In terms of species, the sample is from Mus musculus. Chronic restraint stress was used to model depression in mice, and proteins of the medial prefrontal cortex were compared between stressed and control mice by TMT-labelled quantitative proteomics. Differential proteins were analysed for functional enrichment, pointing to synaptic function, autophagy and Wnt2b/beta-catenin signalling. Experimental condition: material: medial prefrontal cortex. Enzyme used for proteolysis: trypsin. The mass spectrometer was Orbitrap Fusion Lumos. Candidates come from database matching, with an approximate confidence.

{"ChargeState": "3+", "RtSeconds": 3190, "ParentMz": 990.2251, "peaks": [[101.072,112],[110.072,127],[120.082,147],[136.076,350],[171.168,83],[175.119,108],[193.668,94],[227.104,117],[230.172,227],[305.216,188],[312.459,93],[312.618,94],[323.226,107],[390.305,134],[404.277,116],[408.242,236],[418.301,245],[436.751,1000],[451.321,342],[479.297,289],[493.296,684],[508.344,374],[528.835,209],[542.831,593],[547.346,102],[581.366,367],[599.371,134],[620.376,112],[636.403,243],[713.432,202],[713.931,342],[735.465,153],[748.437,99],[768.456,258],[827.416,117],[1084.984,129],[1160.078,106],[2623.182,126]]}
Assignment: [+304.2071]-IYPHGLVLLDLQSYDSDVQGK[+304.2071] (probable, 90%)
Calculated monoisotopic mass: 2967.6203 Da; Error: +11.2 ppm; Bonds covered: 12 of 20; Protein match: Spermine synthase (Sms, P97355); Taxon: Mus musculus; Precursor neutral mass: 2967.653 Da
Peak identities: 101.072 immonium Q, 110.072 immonium H, 136.076 immonium Y, 305.216 cleaved tag, 390.305 a1, 408.242 b4++, 418.301 b1, 436.751 b5++, 451.321 y1, 493.296 b6++, 508.344 y2, 542.831 b7++, 581.366 b2, 599.371 b8++, 636.403 y3, 713.432 b10++, 713.931 b10++ M+1, 735.465 y4